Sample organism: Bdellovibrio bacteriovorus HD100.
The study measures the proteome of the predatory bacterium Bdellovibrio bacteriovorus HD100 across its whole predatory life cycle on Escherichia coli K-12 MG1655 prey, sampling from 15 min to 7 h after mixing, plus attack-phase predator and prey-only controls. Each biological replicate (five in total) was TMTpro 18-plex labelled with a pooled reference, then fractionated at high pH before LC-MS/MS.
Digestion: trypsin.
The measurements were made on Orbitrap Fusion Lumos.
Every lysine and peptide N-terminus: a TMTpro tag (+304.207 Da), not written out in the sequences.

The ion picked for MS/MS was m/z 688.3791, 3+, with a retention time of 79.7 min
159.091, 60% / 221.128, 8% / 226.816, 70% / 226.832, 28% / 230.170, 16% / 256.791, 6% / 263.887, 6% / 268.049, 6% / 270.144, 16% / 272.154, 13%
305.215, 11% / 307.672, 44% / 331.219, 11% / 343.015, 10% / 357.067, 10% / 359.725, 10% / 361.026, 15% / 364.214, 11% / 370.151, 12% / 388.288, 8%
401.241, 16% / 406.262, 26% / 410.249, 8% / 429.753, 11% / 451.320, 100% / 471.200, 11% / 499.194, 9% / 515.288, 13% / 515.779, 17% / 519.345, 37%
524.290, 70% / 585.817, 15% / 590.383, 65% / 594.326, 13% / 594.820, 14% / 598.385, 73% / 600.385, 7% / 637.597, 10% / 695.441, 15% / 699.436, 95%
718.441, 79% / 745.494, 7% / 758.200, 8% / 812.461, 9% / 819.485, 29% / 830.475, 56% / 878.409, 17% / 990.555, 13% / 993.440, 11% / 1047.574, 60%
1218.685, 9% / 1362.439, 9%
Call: TLAQTGNGWMTFK (very high, 99%)
Elemental formula: C81[13C]14H149N19[15N]4O25S
Matched intensity: 55%
Protein match: Ribonucleoside-diphosphate reductase (nrdA, Q6MLM3)
Location: 397-409
Precursor neutral mass: 2062.115 Da
Ion assignments:
159.091, 60% [W immonium] / 221.128, 8% [unknown] / 226.816, 70% [unknown] / 226.832, 28% [unknown] / 230.170, 16% [unknown] / 256.791, 6% [unknown] / 263.887, 6% [unknown] / 268.049, 6% [unknown] / 270.144, 16% [unknown] / 272.154, 13% [unknown]
305.215, 11% [intact tag] / 307.672, 44% [unknown] / 331.219, 11% [unknown] / 343.015, 10% [unknown] / 357.067, 10% [unknown] / 359.725, 10% [unknown] / 361.026, 15% [unknown] / 364.214, 11% [unknown] / 370.151, 12% [unknown] / 388.288, 8% [unknown]
401.241, 16% [unknown] / 406.262, 26% [b1] / 410.249, 8% [unknown] / 429.753, 11% [unknown] / 451.320, 100% [y1] / 471.200, 11% [unknown] / 499.194, 9% [unknown] / 515.288, 13% [unknown] / 515.779, 17% [unknown] / 519.345, 37% [b2]
524.290, 70% [unknown] / 585.817, 15% [unknown] / 590.383, 65% [b3] / 594.326, 13% [unknown] / 594.820, 14% [unknown] / 598.385, 73% [y2] / 600.385, 7% [unknown] / 637.597, 10% [unknown] / 695.441, 15% [unknown] / 699.436, 95% [y3]
718.441, 79% [b4] / 745.494, 7% [unknown] / 758.200, 8% [unknown] / 812.461, 9% [y4-H2O] / 819.485, 29% [b5] / 830.475, 56% [y4] / 878.409, 17% [unknown] / 990.555, 13% [b7] / 993.440, 11% [unknown] / 1047.574, 60% [b8]
1218.685, 9% [unknown] / 1362.439, 9% [unknown]